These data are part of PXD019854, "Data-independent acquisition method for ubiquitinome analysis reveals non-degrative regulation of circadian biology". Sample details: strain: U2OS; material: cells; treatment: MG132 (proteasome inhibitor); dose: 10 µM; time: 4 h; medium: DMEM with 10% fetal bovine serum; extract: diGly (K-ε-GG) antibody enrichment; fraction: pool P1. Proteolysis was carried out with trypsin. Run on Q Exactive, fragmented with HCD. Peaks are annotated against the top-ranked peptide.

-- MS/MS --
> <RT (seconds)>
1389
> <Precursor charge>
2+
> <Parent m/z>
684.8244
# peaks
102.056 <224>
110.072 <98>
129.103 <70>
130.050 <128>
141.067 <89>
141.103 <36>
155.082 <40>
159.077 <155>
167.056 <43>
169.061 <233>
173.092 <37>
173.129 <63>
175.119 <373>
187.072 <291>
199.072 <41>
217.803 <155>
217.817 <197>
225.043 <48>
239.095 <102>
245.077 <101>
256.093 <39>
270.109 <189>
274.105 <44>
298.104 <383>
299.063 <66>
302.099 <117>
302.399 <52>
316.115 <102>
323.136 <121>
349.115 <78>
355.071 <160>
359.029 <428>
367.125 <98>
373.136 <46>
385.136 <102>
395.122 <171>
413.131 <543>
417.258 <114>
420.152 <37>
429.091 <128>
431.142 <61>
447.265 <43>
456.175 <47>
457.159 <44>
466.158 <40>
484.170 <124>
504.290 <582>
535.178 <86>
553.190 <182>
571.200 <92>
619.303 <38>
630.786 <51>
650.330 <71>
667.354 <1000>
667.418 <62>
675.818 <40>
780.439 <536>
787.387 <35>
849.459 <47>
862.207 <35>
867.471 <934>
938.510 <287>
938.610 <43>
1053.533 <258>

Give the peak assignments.
175.119 (y1 +R) | 417.258 (y2 +K[GG]) | 504.290 (y3 +S) | 667.354 (y4 +Y) | 780.439 (y5 +L) | 867.471 (y6 +S) | 938.510 (y7 +A) | 1053.533 (y8 +D) | 187.072 (b2 +EG) | 316.115 (b3 +E) | 431.142 (b4 +D) | 650.330 (y4-NH3) | 849.459 (y6-H2O) | 169.061 (b2-H2O) | 298.104 (b3-H2O) | 413.131 (b4-H2O) | 484.170 (b5-H2O) | 571.200 (b6-H2O) | 102.056 (a1) | 159.077 (a2) | 675.818 (p-H2O^2) | 245.077 (ED internal) | 256.093 (DAS-H2O internal) | 274.105 (DAS internal) | 302.099 (GED internal) | 373.136 (GEDA internal)

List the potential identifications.
  EGEDASLYSK[GG]R, 99%

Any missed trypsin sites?
Missed sites: 0.

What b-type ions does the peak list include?
b2, b3 and b4.

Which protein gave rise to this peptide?
Tubulin polyglutamylase TTLL5 (TTLL5, Q6EMB2), residues 1013 to 1023.

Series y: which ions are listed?
y1, y2, y3, y4, y5, y6, y7 and y8.